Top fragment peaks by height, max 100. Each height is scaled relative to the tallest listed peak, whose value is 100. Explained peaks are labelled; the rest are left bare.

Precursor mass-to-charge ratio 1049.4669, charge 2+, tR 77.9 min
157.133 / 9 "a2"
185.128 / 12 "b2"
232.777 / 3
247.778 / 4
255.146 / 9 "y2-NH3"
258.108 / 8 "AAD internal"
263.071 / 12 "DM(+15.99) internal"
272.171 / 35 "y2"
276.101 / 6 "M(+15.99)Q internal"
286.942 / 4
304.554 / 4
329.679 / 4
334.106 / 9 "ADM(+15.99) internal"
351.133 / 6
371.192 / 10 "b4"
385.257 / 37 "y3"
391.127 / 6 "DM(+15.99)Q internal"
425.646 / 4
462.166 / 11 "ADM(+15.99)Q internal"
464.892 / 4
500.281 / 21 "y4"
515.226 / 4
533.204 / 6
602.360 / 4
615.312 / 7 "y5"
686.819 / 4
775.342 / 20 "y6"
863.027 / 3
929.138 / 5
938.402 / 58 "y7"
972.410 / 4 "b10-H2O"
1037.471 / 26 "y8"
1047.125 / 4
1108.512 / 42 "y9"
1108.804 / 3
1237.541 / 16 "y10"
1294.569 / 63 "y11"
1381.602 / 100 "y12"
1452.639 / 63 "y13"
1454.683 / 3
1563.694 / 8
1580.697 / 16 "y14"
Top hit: LAADM(+15.99)QASGEAVYC(+57.02)DDIPR
Confidence in the match: 99%
Chemical formula: C86H136N24O33S2; Protein match: Xanthine dehydrogenase/oxidase (XDH, P47989); Residues: 581-599; Precursor neutral mass: 2096.919 Da; Order not shown by the fragments: L1-A2, A3-D4, P18-R19

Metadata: Sample species: Homo sapiens. Ion dissociation was performed by HCD.